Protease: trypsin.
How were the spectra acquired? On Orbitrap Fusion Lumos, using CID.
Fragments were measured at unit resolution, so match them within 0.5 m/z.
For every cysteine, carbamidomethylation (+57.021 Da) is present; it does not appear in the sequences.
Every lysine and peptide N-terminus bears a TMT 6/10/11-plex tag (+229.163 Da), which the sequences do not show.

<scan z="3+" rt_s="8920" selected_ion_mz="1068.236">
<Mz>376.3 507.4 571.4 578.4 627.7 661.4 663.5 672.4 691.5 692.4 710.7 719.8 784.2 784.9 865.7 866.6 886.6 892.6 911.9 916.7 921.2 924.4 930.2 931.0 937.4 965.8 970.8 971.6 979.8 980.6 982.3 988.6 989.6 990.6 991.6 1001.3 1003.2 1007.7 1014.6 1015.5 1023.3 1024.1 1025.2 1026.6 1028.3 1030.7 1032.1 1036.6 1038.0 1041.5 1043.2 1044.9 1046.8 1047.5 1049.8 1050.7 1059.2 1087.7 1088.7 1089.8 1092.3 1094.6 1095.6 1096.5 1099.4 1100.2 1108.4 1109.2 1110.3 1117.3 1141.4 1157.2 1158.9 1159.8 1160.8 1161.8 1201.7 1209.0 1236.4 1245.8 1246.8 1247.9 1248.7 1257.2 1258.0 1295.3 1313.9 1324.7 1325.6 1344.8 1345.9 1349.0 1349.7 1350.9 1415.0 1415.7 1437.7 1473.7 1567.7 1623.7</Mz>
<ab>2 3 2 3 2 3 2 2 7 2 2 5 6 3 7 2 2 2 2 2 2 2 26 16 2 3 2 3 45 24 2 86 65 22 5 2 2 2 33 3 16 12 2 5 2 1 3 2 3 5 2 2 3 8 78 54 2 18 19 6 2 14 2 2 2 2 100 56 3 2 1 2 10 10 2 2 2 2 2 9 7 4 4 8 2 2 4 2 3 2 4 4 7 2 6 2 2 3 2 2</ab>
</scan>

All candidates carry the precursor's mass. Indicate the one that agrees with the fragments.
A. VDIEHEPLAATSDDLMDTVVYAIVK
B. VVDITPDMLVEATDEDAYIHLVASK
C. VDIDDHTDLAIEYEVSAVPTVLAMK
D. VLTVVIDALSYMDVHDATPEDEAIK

(C)
Looking at matched b and y ions, we get 8 for A, 6 for B, 27 for C and 9 for D.

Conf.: 99%
Peak assignments:
b18++: 1108.4
y7: 988.6
b17-H2O++: 1049.8
y7 isotope: 989.6
b15++: 979.8
b14++: 930.2
y8: 1087.7
b16++ or y17-H2O++: 1023.3
y9: 1158.9
y10: 1245.8
b13++: 865.7
y4: 691.5
y10 isotope: 1246.8
y17++: 1032.1
y3: 578.4
y7-NH3: 971.6
y2: 507.4
b4: 672.4
b10: 1324.7
y4 isotope: 692.4